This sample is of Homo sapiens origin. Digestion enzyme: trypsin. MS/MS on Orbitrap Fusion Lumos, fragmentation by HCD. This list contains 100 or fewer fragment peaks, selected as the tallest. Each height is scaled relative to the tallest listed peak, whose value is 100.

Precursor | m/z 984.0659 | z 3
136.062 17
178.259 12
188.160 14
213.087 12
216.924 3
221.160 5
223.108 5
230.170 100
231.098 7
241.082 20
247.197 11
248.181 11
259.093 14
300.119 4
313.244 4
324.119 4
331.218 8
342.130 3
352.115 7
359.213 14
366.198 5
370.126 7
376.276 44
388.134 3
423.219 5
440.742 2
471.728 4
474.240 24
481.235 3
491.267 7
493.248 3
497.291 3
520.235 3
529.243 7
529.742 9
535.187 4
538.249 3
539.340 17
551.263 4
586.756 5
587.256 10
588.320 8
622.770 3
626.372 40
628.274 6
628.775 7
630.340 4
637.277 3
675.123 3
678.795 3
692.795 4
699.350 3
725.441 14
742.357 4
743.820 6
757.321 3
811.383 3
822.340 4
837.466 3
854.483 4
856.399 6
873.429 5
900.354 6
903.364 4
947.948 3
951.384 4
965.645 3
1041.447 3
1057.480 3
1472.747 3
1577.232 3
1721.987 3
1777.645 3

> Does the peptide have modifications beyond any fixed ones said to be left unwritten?
Affirmative: a TMT 6/10/11-plex tag on the N-terminus, phosphorylation on S6, phosphorylation on T9 and a TMT 6/10/11-plex tag on K19.

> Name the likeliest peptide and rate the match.
[TMT6plex]-EDRENS[Phospho]DDT[Phospho]EEEEEEVSYK[TMT6plex]
Certainty: very high
Also possible: nothing close

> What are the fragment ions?
intact tag at 230.170; y1 at 376.276; y3 at 626.372; b2 at 474.240; y2 at 539.340; y4 at 725.441; b1 at 359.213; b7-H3PO4 2+ iso1 at 529.742; a1 at 331.218; b7-H3PO4 2+ at 529.243; int. EEE-H2O at 370.126; b5-NH3 at 856.399; b8-H3PO4 2+ at 586.756; b5 at 873.429; b4-NH3 at 742.357; b3 at 630.340; b6-H3PO4 2+ at 471.728; y5 at 854.483; b7-H3PO4 at 1057.480; int. EEE at 388.134